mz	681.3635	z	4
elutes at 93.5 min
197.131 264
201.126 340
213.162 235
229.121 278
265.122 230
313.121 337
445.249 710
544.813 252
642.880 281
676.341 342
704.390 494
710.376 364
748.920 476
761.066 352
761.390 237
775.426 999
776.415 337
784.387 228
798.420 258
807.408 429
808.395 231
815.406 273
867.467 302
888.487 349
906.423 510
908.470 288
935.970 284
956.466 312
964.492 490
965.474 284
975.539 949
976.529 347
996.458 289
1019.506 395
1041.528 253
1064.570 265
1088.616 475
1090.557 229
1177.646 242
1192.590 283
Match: ANSGLSMESIHVPDPVISIAMKPSNK (high)
Mods: none | Precursor error: +15.4 ppm | Explained intensity: 40% | Bond coverage: 9 of 25 | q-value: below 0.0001 | From protein: Elongation factor G, mitochondrial (GFM1, Q96RP9) | Protein positions: 435-460 | Neutral mass: 2721.425 Da
Peak annotations: 313.121 -> b4-NH3, 445.249 -> y4, 544.813 -> y10++, 642.880 -> y12++, 704.390 -> y6, 748.920 -> y14++, 775.426 -> y7, 798.420 -> y22+++, 888.487 -> y8, 965.474 -> b19-H2O++, 975.539 -> y9, 1088.616 -> y10

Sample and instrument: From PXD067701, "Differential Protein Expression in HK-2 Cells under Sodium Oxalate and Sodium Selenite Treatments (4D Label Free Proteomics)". organism=Homo sapiens. The sample: strain: HK-2; material: cells; treatment: sodium oxalate. Enzyme used for proteolysis: trypsin. Measured on Q Exactive (HCD).